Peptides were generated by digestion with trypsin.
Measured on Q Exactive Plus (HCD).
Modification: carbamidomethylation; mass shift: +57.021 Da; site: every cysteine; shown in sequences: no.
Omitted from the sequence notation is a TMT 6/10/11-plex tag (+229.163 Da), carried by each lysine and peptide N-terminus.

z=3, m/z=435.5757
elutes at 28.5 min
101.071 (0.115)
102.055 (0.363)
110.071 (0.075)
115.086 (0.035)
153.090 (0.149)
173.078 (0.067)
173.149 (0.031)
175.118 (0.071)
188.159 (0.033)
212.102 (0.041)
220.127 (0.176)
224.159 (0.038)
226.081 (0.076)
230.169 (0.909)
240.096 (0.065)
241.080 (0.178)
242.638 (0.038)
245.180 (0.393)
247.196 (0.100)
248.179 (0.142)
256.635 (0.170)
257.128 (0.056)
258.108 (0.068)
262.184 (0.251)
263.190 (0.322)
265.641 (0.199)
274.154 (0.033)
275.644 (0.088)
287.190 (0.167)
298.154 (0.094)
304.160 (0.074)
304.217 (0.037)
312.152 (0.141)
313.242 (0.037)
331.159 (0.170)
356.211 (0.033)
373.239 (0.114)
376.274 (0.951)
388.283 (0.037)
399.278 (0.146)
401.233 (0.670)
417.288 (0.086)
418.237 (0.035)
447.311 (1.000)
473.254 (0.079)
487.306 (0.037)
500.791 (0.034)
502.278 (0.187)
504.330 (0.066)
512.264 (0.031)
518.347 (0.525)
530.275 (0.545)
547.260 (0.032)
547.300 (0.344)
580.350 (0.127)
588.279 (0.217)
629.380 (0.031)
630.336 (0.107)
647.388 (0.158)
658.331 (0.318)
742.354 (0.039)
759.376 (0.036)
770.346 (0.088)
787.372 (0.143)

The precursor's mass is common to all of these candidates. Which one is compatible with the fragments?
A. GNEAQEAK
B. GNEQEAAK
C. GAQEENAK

GNEQEAAK (B).

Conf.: very strong
Interpreted peaks: immonium Q at 101.071; immonium E at 102.055; y2(2+) at 224.159; tag ion at 230.169; int EQ-18 at 240.096; int EQ at 258.108; b1 at 287.190; a2 at 373.239; y1 at 376.274; b2 at 401.233; y2 at 447.311; a3 at 502.278; b3-18 at 512.264; y3 at 518.347; b3 at 530.275; y4-18 at 629.380; a4 at 630.336; y4 at 647.388; b4 at 658.331; a5 at 759.376; b5-17 at 770.346; b5 at 787.372